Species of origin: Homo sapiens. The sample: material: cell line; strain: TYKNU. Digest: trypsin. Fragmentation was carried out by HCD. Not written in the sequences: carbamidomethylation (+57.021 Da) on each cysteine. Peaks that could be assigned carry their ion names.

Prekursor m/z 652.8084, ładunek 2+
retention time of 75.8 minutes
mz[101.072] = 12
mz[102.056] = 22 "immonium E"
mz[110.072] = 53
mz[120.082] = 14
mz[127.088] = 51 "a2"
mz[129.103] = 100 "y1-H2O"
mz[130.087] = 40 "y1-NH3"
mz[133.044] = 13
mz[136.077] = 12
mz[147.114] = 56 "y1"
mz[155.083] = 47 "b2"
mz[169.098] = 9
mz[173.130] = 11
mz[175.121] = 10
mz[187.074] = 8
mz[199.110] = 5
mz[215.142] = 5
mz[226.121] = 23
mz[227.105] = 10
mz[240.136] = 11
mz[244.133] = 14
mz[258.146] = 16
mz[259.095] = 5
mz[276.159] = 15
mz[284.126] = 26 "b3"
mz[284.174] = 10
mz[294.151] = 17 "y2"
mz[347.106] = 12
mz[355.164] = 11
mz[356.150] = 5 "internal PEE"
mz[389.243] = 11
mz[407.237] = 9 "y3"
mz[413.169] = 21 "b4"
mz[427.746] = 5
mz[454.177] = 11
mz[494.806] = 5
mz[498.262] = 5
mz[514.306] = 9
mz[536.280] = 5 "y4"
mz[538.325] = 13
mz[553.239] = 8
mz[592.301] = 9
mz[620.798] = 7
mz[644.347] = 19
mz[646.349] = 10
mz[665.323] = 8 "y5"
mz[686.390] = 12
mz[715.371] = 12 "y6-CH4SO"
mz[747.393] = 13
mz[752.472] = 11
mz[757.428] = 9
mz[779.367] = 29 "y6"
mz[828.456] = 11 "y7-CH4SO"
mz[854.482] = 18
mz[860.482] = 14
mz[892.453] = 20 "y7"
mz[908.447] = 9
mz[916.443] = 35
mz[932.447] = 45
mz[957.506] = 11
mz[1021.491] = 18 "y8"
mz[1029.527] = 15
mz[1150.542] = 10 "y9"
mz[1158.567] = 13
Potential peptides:
1) GPEEINEELM[Oxidation]K | 99%
Modifications: oxidation on M10 | Monoisotopic mass: 1303.5966 Da | Precursor error: +4.3 ppm | Intensity explained: 46% | Order taken from the database: G1-P2